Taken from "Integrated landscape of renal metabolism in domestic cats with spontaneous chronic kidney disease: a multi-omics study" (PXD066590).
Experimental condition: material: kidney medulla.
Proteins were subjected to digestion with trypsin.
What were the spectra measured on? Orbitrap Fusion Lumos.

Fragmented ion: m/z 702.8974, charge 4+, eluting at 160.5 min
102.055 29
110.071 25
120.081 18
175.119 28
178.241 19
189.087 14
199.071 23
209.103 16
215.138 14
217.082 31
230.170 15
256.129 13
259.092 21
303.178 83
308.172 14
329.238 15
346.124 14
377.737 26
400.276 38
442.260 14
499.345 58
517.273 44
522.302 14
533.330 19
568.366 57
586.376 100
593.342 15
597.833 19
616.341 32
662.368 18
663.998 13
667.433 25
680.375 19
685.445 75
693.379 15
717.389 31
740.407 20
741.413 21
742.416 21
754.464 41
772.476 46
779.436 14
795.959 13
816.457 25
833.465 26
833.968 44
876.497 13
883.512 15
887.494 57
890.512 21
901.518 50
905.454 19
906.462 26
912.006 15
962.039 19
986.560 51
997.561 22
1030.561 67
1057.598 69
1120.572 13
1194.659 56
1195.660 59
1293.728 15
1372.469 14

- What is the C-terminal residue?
  That is arginine (R).

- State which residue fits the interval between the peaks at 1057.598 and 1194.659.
  Observed difference: 137.061. Matching residue: histidine (H). Residue mass: 137.059.

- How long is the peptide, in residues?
  It has 26 residues.

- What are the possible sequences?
  [TMT6plex]-VAVSVSEELGTTLVHAVAVTVVDGAR [secure]

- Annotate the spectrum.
  y1 (175.119) | y3 (303.178) | y5 (517.273) | y6 (616.341) | y7 (717.389) | y8 (816.457) | y9 (887.494) | y10 (986.560) | y11 (1057.598) | y12 (1194.659) | y12++ (597.833) | y13 (1293.728) | y17++ (833.465) | b1 (329.238) | b2 (400.276) | b3 (499.345) | b4 (586.376) | b5 (685.445) | b6 (772.476) | b7 (901.518) | b8 (1030.561) | b15++ (876.497) | b16++ (912.006) | y16-H2O++ (795.959) | b4-H2O (568.366) | b5-H2O (667.433) | b6-H2O (754.464) | b7-H2O (883.512) | internal SE-CO (189.087) | internal SE-H2O (199.071) | internal HA (209.103) | internal TL (215.138) | internal SE (217.082) | internal EE (259.092) | internal VHA (308.172) | internal SEE (346.124) | E immonium (102.055) | H immonium (110.071) | tag ion (230.170) | y17++ M+1 (833.968) | y12 M+1 (1195.660)

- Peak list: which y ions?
  y1, y3, y5, y6, y7, y8, y9, y10, y11, y12, y13 and y17.

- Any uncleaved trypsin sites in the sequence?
  No missed sites.